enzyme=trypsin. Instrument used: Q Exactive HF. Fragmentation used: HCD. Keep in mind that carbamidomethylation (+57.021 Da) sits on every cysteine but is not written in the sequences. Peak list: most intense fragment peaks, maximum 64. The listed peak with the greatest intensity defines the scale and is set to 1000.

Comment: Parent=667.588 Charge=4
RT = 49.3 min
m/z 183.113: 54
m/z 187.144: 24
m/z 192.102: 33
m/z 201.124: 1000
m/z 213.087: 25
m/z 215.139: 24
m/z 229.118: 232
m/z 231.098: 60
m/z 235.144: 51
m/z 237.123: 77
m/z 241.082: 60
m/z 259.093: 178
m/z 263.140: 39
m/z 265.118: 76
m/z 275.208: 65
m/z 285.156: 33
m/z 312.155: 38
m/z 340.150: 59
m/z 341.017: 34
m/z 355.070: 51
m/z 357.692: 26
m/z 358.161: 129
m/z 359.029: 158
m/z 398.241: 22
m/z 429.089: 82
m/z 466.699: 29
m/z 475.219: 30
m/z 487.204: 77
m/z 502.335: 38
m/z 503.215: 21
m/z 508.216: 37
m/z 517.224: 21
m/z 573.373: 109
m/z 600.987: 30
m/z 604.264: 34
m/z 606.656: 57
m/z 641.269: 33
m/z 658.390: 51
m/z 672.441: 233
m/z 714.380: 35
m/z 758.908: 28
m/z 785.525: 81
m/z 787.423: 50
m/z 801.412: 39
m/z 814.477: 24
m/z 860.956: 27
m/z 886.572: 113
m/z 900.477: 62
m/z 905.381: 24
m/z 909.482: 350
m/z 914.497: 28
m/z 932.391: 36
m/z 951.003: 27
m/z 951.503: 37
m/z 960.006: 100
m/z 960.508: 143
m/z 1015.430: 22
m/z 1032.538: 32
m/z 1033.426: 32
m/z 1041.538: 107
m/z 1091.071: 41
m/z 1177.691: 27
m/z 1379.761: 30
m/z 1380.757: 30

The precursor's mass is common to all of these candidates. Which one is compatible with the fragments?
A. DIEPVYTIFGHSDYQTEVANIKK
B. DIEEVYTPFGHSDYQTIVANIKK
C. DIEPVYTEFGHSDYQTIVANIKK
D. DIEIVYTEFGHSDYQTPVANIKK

B, which is DIEEVYTPFGHSDYQTIVANIKK. b and y ion matches: 6 for A, 19 for B, 13 for C and 6 for D.

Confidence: 0.99
What each peak is: internal TI-CO = 187.14 | a2+ = 201.12 | internal TI = 215.14 | b2+ = 229.12 | internal EE-CO = 231.10 | internal VY-CO = 235.14 | internal YT-CO = 237.12 | internal EE-H2O = 241.08 | internal EE = 259.09 | internal VY = 263.14 | internal YT = 265.12 | y2+ = 275.21 | internal VAN = 285.16 | b3-H2O+ = 340.15 | b3+ = 358.16 | internal IVAN = 398.24 | b4+ = 487.20 | y4+ = 502.34 | y5+ = 573.37 | y16+++ = 606.66 | internal PFGHSD = 641.27 | y6+ = 672.44 | y13++ = 758.91 | y7+ = 785.53 | y14++ = 787.42 | y15++ = 860.96 | y8+ = 886.57 | y16-H2O++ = 900.48 | y16++ = 909.48 | y17-H2O++ = 951.00 | y17-H2O++ isotope = 951.50 | y17++ = 960.01 | y17++ isotope = 960.51 | y18-H2O++ = 1032.54 | y18++ = 1041.54 | y19++ = 1091.07 | y10+ = 1177.69 | y12+ = 1379.76 | y12+ isotope = 1380.76